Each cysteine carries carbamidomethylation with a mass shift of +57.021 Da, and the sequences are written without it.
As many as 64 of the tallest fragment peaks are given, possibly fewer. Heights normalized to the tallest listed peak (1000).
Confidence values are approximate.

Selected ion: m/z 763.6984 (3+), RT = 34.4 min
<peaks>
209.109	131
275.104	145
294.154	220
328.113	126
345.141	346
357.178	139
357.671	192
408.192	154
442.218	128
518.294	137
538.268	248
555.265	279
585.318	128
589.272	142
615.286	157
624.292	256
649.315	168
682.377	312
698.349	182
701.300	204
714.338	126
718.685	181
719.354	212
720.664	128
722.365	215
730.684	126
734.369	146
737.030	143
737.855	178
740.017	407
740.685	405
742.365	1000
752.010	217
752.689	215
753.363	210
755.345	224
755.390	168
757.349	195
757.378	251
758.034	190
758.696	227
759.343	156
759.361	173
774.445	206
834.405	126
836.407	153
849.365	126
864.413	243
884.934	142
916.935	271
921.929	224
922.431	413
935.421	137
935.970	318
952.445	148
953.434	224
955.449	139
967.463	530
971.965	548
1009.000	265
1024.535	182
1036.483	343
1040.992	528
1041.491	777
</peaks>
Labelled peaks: y5 701.300; y8++ +KVF 538.268; y10++ +GD 624.292; y12++ +QV 737.855; y16++ 967.463; y17++ +F 1040.992; y18+++ +H 740.017; b6 714.338; b6++ 357.671; b7++ +T 408.192; b16++ 916.935; y10-H2O++ 615.286; y17-CH4SO++ 1009.000; p-CH4SO+++ 742.365; y17++ isotope 1041.491
Candidate sequences:
  AHFTWATQVGDKVFM(ox)PYM(ox)K - probable, 90%
Matched intensity: 35%; Bond coverage: 9 of 18; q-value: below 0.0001; Neutral mass: 2288.073 Da

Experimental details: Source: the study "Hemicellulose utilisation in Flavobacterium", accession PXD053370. Source species: Flavobacterium sp. F52. Experimental condition: strain: DSM2064 (UW101); material: whole cells; medium: minimal A medium with xyloglucan. Cleaved with trypsin. The instrument was Orbitrap Fusion.